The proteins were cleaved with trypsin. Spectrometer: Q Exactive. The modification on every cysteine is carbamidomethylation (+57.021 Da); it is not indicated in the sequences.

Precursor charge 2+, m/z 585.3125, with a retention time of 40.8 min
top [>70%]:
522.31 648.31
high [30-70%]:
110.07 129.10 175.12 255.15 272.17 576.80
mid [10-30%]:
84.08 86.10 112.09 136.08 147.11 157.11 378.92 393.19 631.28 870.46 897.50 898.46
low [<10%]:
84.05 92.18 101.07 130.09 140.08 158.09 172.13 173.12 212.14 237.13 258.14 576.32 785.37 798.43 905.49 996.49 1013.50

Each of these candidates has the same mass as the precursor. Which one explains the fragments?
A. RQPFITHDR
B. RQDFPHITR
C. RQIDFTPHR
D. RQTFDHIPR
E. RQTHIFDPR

RQTFDHIPR, labeled D. Per candidate, the matched b and y ions number 2 for A, 2 for B, 2 for C, 7 for D and 4 for E.

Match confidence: firm, 99%
Identified fragments: [(175.12, "y1"), (272.17, "y2"), (522.31, "y4"), (648.31, "b5"), (785.37, "b6"), (393.19, "b6++"), (898.46, "b7"), (157.11, "y1-H2O"), (158.09, "y1-NH3"), (255.15, "y2-NH3"), (996.49, "y8-NH3"), (631.28, "b5-NH3"), (870.46, "a7"), (576.80, "prec-NH3++"), (84.05, "Imm-Q-NH3"), (86.10, "Imm-L/I"), (101.07, "Imm-Q"), (110.07, "Imm-H"), (112.09, "Imm-R-NH3")]